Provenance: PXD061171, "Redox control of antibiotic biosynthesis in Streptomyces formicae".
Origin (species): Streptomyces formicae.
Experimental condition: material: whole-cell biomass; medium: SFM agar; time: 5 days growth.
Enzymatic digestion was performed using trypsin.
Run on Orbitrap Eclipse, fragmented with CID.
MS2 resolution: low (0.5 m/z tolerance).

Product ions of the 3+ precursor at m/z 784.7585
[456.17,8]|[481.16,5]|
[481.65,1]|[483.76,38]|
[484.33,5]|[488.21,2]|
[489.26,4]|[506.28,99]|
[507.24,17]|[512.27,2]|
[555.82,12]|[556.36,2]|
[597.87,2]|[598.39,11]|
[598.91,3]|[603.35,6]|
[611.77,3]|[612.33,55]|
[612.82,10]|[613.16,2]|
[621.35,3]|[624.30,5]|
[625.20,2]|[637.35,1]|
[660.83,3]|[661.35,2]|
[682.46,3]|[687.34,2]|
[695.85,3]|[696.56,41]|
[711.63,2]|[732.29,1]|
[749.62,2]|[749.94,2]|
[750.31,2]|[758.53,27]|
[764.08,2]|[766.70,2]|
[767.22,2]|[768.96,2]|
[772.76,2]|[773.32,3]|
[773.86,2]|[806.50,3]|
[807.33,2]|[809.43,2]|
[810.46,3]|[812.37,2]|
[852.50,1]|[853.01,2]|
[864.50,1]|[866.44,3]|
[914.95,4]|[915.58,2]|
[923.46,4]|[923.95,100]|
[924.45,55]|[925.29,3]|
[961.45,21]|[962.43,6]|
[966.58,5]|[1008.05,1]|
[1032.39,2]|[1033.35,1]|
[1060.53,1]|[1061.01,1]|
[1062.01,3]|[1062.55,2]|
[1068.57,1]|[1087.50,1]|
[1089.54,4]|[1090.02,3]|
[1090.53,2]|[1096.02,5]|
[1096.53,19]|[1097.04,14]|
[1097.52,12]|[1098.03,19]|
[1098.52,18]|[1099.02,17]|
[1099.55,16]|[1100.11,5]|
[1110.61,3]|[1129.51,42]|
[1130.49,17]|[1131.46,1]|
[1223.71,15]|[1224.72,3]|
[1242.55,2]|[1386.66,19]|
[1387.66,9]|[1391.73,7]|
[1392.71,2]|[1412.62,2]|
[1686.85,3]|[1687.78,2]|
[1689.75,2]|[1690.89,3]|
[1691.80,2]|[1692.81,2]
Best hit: [TMTpro]-GK[TMTpro]GDGSLPAPGWDPAYR, 0.99
PTMs: a TMTpro tag on the N-terminus and a TMTpro tag on K2
Calculated mass: 2351.2519 Da
Precursor error: +0.7 ppm
Intensity explained: 60%
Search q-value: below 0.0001
Protein: Penicillin amidase (KY5_3385c, A0A291QA90)
Protein positions: 535-551
Measured neutral mass: 2351.254 Da
Ion assignments:
  506.28 y4
  621.35 y5
  961.45 y8
  481.16 y8^2
  1032.39 y9
  1129.51 y10
  1386.66 y13
  966.58 b4
  483.76 b4^2
  512.27 b5^2
  1110.61 b6
  555.82 b6^2
  1223.71 b7
  612.33 b7^2
  660.83 b8^2
  1391.73 b9
  696.56 b9^2
  866.44 b12^2
  923.95 b13^2
  1089.54 b16^2
  489.26 y4-NH3
  914.95 b13-H2O^2
  507.24 y4 iso1
  962.43 y8 iso1
  1033.35 y9 iso1
  1130.49 y10 iso1
  1224.72 b7 iso1
  1387.66 y13 iso1
  1392.71 b9 iso1